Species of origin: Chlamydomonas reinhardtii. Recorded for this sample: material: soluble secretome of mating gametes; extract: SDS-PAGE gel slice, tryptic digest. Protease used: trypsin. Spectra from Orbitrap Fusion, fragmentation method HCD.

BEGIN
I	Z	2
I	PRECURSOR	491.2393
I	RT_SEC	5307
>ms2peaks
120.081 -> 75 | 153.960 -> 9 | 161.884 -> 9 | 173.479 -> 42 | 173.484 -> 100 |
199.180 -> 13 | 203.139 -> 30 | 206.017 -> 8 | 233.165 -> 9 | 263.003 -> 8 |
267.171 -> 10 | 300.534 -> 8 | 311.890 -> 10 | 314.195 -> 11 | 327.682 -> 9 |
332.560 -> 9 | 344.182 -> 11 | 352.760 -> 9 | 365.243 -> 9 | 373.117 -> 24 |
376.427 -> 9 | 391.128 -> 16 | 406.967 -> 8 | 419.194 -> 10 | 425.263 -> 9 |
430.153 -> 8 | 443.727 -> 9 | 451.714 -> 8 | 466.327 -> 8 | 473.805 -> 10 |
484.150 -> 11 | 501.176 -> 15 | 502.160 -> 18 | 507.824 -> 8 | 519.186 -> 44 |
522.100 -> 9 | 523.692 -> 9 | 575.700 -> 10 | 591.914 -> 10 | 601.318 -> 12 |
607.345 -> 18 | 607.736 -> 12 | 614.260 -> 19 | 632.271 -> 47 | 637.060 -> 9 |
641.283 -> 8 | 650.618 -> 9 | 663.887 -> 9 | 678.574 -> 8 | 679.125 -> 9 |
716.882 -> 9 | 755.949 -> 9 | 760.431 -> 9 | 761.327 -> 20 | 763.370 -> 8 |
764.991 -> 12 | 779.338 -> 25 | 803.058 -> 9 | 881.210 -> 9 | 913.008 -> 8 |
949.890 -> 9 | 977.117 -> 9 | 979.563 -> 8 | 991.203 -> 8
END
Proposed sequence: QC[+57.0215]TEIFLA, probability 0.90
Chemical formula: C43H68N10O14S; Theoretical neutral mass: 980.4637 Da; Mass error: +0.3 ppm; Bonds covered: 3 of 7; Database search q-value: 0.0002; From protein: Phosphomannomutase (CHLRE_14g626900v5, A0A2K3CYC9)
Identified fragments:
m/z 120.081: imm F
m/z 203.139: y2
m/z 344.182: TEI internal
m/z 373.117: b3-17
m/z 391.128: C[+57.0215]TE internal
m/z 501.176: b4-18
m/z 502.160: b4-17
m/z 519.186: b4
m/z 614.260: b5-18
m/z 632.271: b5
m/z 761.327: b6-18
m/z 779.338: b6